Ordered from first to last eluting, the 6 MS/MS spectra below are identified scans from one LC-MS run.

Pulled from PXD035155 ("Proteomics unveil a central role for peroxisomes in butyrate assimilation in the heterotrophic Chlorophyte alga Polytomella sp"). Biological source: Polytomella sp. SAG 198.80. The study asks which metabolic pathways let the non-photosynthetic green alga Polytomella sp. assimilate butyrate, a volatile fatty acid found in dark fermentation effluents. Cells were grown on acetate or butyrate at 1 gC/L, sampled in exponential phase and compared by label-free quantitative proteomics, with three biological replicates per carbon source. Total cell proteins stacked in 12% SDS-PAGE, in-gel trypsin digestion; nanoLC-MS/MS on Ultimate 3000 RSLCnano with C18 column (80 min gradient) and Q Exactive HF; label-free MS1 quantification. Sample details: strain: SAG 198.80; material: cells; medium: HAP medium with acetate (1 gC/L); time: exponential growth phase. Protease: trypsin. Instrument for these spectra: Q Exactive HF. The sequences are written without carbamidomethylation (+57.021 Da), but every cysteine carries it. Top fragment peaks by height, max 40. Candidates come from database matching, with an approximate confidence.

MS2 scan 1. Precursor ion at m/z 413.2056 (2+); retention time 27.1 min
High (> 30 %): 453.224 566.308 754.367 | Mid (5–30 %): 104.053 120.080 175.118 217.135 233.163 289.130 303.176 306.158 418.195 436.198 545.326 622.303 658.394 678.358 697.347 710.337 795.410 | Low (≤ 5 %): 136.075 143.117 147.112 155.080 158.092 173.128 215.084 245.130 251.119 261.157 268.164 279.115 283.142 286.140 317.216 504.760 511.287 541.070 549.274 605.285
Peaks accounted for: {"y1 +R": 175.118, "y2 +M": 306.158, "y3 +F": 453.224, "y4 +I": 566.308, "y5 +M": 697.347, "y6 +G": 754.367, "y1-NH3": 158.092, "y2-NH3": 289.130, "y3-NH3": 436.198, "int(MI-CO)": 217.135, "int(IF-CO)": 233.163, "int(MI)": 245.130, "int(FM-CO)": 251.119, "int(IF)": 261.157, "int(FM)": 279.115, "M immonium": 104.053, "F immonium": 120.080}
Best match: AGMIFMR - 0.99

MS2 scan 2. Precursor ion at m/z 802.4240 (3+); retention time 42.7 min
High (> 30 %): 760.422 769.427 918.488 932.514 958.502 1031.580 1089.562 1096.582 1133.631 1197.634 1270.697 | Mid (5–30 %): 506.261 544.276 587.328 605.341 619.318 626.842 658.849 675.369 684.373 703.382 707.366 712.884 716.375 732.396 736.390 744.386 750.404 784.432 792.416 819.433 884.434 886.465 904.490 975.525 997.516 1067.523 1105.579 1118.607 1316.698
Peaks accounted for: {"y6": 750.404, "y8 +PA": 918.488, "y9 +L": 1031.580, "y10 +S": 1118.607, "y12 +PT": 1316.698, "y12(2+)": 658.849, "y20(3+)": 703.382, "b6": 619.318, "b7 +L": 732.396, "b9 +AT": 904.490, "b10 +A": 975.525, "b11 +N": 1089.562, "b15(2+)": 744.386, "y13-NH3(2+)": 707.366, "b9-H2O": 886.465, "b17-H2O(2+)": 819.433, "int(PAFEV)": 544.276}
Best match: PEAHALLATANPTSLPAFEVVEK - 0.90

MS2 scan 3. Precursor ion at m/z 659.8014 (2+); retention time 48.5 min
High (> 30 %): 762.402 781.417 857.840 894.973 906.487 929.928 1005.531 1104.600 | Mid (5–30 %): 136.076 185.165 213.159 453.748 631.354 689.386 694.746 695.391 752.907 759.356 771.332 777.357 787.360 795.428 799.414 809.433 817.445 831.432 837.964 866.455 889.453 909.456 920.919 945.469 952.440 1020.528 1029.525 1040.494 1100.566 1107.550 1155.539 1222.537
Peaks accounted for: {"y5": 631.354, "y6 +M": 762.402, "y7 +F": 909.456, "y8 +M": 1040.494, "y9 +D": 1155.539, "Y immonium": 136.076}
Best match: YDMFMQIGWK - 0.90

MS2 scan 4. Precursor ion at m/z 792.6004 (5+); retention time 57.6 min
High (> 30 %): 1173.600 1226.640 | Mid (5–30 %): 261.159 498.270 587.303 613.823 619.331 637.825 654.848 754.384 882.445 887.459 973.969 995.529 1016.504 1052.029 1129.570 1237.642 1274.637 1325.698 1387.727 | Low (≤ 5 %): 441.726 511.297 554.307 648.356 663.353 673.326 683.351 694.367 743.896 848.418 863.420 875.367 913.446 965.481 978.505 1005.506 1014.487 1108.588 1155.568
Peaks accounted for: {"y4": 511.297, "y5 +H": 648.356, "y8 +DEI": 1005.506, "y10 +PA": 1173.600, "y10(2+)": 587.303, "y11 +T": 1274.637, "y11(2+)": 637.825, "y12 +L": 1387.727, "y12(2+)": 694.367, "y13(2+) +V": 743.896, "y17(2+)": 973.969, "b5": 554.307, "b6 +E": 683.351, "b7 +A": 754.384, "b8 +Q": 882.445, "b8(2+)": 441.726, "b9 +I": 995.529, "b9(2+)": 498.270, "b11(2+) +LE": 619.331, "b12(2+) +A": 654.848, "b9-NH3": 978.505}
Best match: IGHFVEAQILEALDVDYVDESEVLTPADEIHHINK - 0.90

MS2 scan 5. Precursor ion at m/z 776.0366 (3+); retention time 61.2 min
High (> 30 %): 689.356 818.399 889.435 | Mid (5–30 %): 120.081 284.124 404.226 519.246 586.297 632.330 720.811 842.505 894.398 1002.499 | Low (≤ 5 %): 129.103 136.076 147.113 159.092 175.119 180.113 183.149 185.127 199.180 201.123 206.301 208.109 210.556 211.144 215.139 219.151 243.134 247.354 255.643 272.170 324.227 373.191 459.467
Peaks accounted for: {"y1 +R": 175.119, "y3 +QT": 404.226, "y5 +LD": 632.330, "y6 +G": 689.356, "y7 +E": 818.399, "y8 +A": 889.435, "b2 +EL": 243.134, "b4 +FE": 519.246, "b7 +NNF": 894.398, "a2": 215.139, "int(IA)": 185.127, "int(PAD)": 284.124, "F immonium": 120.081}
Best match: ELFENNFPADFIAEGLDQTR - 0.90

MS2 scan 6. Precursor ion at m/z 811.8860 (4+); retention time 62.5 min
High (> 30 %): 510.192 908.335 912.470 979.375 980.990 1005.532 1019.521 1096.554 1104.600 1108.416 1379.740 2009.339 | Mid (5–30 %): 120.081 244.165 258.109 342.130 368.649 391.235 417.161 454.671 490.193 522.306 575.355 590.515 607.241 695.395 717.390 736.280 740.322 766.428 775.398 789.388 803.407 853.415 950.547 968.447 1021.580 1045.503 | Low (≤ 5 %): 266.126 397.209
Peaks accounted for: {"y2 +PK": 244.165, "y3 +F": 391.235, "y5 +IA": 575.355, "y9": 1096.554, "y12 +ALV": 1379.740, "y16(2+)": 912.470, "y18(2+) +DV": 1019.521, "b2 +HQ": 266.126, "b4 +ED": 510.192, "b5 +P": 607.241, "b6 +E": 736.280, "b6(2+)": 368.649, "b8 +DG": 908.335, "b8(2+)": 454.671, "b9 +A": 979.375, "b9(2+)": 490.193, "b10 +E": 1108.416, "b7-H2O(2+)": 417.161, "int(QE)": 258.109, "int(EDP)": 342.130, "F immonium": 120.081}
Best match: HQEDPEDGAEVDVSDIEALVKDYDIAFPK - 0.99